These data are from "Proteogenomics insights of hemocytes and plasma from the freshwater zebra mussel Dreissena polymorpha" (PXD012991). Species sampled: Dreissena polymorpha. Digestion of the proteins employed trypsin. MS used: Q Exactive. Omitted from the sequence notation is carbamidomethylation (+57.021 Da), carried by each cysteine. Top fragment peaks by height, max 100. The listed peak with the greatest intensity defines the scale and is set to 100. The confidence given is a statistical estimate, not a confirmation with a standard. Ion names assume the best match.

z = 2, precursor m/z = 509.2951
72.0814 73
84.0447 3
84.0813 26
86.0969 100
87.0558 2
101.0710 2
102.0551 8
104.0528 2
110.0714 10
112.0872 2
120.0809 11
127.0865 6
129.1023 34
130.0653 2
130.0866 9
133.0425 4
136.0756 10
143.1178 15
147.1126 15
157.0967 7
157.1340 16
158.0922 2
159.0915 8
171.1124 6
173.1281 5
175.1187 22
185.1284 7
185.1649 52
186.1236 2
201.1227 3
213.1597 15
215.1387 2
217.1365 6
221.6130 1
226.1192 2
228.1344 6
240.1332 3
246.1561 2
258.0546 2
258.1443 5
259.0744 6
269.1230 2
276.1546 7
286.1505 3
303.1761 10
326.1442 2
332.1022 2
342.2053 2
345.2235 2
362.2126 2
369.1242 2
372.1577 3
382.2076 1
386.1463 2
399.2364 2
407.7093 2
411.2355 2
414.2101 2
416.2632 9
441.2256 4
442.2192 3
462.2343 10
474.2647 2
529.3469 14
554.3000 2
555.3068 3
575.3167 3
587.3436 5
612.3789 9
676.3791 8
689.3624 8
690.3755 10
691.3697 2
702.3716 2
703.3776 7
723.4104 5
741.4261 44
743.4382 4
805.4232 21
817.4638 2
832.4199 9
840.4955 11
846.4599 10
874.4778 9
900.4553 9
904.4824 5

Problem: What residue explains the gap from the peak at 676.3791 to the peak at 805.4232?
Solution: Gap of 129.0441 observed, consistent with residue mass 129.0426 for glutamate (E).

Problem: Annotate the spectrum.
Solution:
V immonium	72.0814
E-H2O immonium	84.0447
L/I immonium	86.0969
Q immonium	101.0710
E immonium	102.0551
M immonium	104.0528
R-NH3 immonium	112.0872
y_1-NH3	158.0922
y_1	175.1187
a_2	185.1649
b_2	213.1597
y_2-NH3	286.1505
y_2	303.1761
b_3	342.2053
y_3-NH3	399.2364
y_3	416.2632
y_4	529.3469
y_5-CH4SO	612.3789
y_5	676.3791
y_6-CH4SO	741.4261
y_6	805.4232
y_7-CH4SO	840.4955
y_7	904.4824

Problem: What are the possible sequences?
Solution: IVEM(+15.99)LIQR (prob. 90%)
Another precursor seems to contribute: CNGVLEGIR (2+), giving b_3 332.1022, y_3 345.2235, y_4 474.2647, y_7 743.4382